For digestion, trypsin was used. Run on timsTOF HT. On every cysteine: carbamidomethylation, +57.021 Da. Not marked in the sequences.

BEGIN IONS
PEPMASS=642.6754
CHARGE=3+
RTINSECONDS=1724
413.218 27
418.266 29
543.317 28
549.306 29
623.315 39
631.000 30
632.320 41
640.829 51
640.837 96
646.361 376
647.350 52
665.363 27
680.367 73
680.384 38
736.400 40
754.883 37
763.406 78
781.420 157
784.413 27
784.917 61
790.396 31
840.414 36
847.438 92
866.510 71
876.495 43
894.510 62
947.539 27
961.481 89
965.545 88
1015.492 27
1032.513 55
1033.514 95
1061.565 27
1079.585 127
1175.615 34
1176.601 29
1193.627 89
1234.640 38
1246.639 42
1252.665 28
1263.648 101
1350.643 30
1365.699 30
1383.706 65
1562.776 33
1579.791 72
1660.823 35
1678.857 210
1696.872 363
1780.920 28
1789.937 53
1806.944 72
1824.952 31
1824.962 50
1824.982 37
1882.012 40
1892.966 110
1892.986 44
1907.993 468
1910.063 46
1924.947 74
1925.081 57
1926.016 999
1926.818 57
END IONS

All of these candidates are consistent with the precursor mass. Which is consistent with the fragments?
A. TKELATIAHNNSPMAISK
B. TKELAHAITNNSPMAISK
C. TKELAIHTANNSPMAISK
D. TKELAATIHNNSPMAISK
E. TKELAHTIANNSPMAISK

TKELAHTIANNSPMAISK, option E. Matched b and y ion counts: 17 for A, 20 for B, 19 for C, 17 for D and 22 for E.

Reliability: near certain, 99%
Assignments:
y4: 418.266
b5: 543.317
y5: 549.306
b12-NH3^2: 632.320
b12^2: 640.837
y6: 646.361
b6: 680.367
b14^2: 754.883
b7-H2O: 763.406
b7: 781.420
y15^2: 784.413
b15^2: 790.396
y16-NH3^2: 840.414
y8: 847.438
a8: 866.510
b8-H2O: 876.495
b8: 894.510
b9-H2O: 947.539
y9: 961.481
b9: 965.545
y10-NH3: 1015.492
y10: 1032.513
b10-H2O: 1061.565
b10: 1079.585
b11-H2O: 1175.615
b11-NH3: 1176.601
b11: 1193.627
y12: 1246.639
b12-NH3: 1263.648
y13-H2O: 1365.699
y13: 1383.706
b15-NH3: 1562.776
b15: 1579.791
y16-H2O: 1678.857
y16: 1696.872
y17-H2O: 1806.944
y17: 1824.962
precursor: 1926.016